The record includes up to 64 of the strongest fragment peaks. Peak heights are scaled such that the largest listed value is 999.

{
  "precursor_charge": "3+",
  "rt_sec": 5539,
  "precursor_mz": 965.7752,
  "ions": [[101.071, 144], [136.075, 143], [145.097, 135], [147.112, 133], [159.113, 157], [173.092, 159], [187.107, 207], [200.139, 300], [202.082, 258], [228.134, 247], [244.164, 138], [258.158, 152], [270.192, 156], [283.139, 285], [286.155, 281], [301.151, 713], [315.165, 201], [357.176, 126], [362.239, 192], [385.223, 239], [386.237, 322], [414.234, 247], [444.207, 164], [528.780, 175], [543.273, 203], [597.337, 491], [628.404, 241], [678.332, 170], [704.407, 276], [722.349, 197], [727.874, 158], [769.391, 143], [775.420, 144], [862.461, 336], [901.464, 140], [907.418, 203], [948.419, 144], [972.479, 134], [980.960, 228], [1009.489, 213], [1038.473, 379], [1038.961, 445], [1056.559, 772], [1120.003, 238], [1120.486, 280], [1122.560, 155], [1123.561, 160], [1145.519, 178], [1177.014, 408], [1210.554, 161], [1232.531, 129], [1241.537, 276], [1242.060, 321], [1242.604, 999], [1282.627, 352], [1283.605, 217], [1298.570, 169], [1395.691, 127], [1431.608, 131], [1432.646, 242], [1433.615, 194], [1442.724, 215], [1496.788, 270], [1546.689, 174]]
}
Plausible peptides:
* VSNLENYDFSDTDIC[Carbamidomethyl]LM[Oxidation]SAGGEVSKK: high
Chemical formula: C121H191N31O47S2 | Calculated mass: 2894.2950 Da | Mass error: +3.0 ppm
Fragment matches:
m/z 136.08: imm. Y
m/z 147.11: y1
m/z 159.11: a2
m/z 187.11: b2
m/z 283.14: b3-H2O
m/z 301.15: b3
m/z 315.17: internal SNL
m/z 357.18: internal NLE
m/z 362.24: y3
m/z 386.24: a4
m/z 414.23: b4
m/z 444.21: internal SNLE
m/z 543.27: b5
m/z 775.42: y8
m/z 862.46: y9
m/z 907.42: y17²⁺
m/z 980.96: y18²⁺
m/z 1009.49: y10
m/z 1038.47: y19²⁺
m/z 1120.00: y20²⁺
m/z 1177.01: y21²⁺
m/z 1232.53: y22-H2O²⁺
m/z 1241.54: y22²⁺
m/z 1282.63: y12
m/z 1395.69: y13

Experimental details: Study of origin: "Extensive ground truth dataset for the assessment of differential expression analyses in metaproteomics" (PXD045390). A ground-truth metaproteomics dataset built to benchmark statistical methods for differential protein abundance. Six microbes were grown in biological quadruplicate under one or two conditions (temperature, light, medium, or closely related strains) and their peptides were mixed at defined ratios into three background matrices (mouse feces, sterile corn root, gnotobiotic mouse feces), giving 13 mixes of different complexity in quadruplicate; pure cultures were also measured. Protease used: trypsin. Instrument = Orbitrap Exploris 480; fragmentation = HCD.